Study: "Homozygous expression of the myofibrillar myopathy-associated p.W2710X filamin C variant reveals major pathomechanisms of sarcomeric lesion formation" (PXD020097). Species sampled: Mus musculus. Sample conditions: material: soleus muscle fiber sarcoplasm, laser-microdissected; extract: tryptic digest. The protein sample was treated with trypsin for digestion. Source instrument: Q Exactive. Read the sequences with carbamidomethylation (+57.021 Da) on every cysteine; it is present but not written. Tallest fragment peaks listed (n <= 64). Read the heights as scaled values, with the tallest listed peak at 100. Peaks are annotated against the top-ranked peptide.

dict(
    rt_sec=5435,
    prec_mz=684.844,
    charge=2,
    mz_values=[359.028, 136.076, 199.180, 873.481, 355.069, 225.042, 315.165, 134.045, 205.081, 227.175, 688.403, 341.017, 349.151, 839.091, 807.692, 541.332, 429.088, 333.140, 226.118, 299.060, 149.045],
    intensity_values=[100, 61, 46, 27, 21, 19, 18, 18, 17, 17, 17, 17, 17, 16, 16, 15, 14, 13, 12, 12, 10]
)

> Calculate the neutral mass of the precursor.
1367.673 Da = 2 × (m/z − 1.00728).

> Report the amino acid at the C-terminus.
Aspartate, D.

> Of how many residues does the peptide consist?
The peptide is 13 residues long.

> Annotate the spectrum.
m/z 134.045: y1
m/z 205.081: y2
m/z 333.140: y4
m/z 227.175: b2
m/z 541.332: b5
m/z 688.403: b6
m/z 873.481: b8
m/z 199.180: a2
m/z 315.165: internal LSN
m/z 349.151: internal ANY
m/z 136.076: immonium Y

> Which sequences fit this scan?
LLSNLFANYAGAD, 99%

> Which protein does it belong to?
Myosin-7 (Myh7, Q91Z83), residues 616 to 628.

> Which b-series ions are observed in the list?
b2, b5, b6 and b8.